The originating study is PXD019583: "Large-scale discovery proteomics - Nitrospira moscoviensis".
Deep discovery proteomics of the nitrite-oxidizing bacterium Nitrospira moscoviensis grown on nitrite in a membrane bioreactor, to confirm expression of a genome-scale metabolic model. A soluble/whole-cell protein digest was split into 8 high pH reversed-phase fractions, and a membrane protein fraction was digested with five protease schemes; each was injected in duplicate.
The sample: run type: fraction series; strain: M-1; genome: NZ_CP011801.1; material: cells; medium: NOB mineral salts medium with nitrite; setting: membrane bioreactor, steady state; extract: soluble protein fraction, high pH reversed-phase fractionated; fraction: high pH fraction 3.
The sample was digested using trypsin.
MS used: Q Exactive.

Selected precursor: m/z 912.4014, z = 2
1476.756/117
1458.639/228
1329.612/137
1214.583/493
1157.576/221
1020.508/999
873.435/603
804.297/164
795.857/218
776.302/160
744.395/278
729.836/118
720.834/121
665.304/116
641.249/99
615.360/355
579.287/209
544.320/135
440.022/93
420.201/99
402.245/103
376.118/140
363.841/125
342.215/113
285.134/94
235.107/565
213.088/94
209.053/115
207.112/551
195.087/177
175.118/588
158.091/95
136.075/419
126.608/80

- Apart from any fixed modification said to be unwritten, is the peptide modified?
  No, there is none to report.

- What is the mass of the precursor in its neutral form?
  1822.788 Da [(m/z − 1.00728) × 2].

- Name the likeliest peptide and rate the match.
  AYMEDGHFEEAANALR
Probability: 0.99

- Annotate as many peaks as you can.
  y9+ 1020.51, y8+ 873.44, y1+ 175.12, b2+ 235.11, a2+ 207.11, y11+ 1214.58, immonium Y 136.08, y6+ 615.36, y7+ 744.40, y13+ 1458.64, y10+ 1157.58, y10++ 579.29, internal-GH 195.09, b7+ 804.30, a7+ 776.30, internal-MED 376.12, y12+ 1329.61, y5+ 544.32, y13-H2O++ 720.83, y13++ 729.84, y12++ 665.30, y3-NH3+ 342.22, y1-NH3+ 158.09, internal-HF 285.13